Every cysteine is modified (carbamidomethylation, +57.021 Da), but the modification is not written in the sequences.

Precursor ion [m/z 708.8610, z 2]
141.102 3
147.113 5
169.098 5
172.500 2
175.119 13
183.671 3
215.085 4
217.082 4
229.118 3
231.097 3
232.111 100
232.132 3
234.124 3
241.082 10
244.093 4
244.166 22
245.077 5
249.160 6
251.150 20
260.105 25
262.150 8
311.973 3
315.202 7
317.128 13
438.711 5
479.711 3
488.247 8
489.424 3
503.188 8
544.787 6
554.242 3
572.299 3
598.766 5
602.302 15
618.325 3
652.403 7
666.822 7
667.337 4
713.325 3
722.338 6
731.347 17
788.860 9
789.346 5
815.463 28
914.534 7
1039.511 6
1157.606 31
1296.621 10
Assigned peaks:
int AP-CO	141.102
y1	147.113
int AP	169.098
int EV	229.118
a2	232.111
int GGE	244.093
y2	244.166
b2	260.105
y3	315.202
b3	317.128
b5	503.188
y9	815.463
y10	914.534
y13	1157.606
Ranked matches:
* CVGGEVGATSALAPK (0.99)
Modified residues: only the fixed ones | Molecular formula: C59H101N17O21S | Calculated mass: 1415.7079 Da | Bonds covered: 7 of 14 | Source protein: Large ribosomal subunit protein uL11 (rpl-12, P61866) | Residues: 17-31 | Taxon: Caenorhabditis elegans | Neutral mass: 1415.707 Da | Order taken from the database: C1-V2, G4-E5, G7-L12

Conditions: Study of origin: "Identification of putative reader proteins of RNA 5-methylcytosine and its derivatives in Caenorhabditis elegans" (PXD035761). The analysed material came from Caenorhabditis elegans. RNA pulldown study to find proteins that read 5-methylcytosine (m5C) and its oxidised derivatives (hm5C, hm5Cm, f5C) in C. elegans. Biotinylated RNA baits carrying modified cytosines in single-strand, double-strand and loop contexts were incubated with whole-worm lysates from gravid adults, with beads-only and unmodified-C baits as controls, in biological triplicate. Whole-worm lysate pulldown with biotinylated modified RNA baits; TCEP reduction, iodoacetamide alkylation, Lys-C/trypsin digestion, C18 desalting; nano RP-LC (50 cm EASY-Spray C18, 4 h gradient) on Q Exactive, DDA top-15 HCD; MaxQuant, iBAQ. Sample details: material: whole worm lysate, RNA bait pulldown; time: gravid adult; medium: NGM plates with E. coli HB101. The protease here was trypsin. What were the spectra measured on? Q Exactive. Charge deconvolution was applied to those fragments whose charge was readable.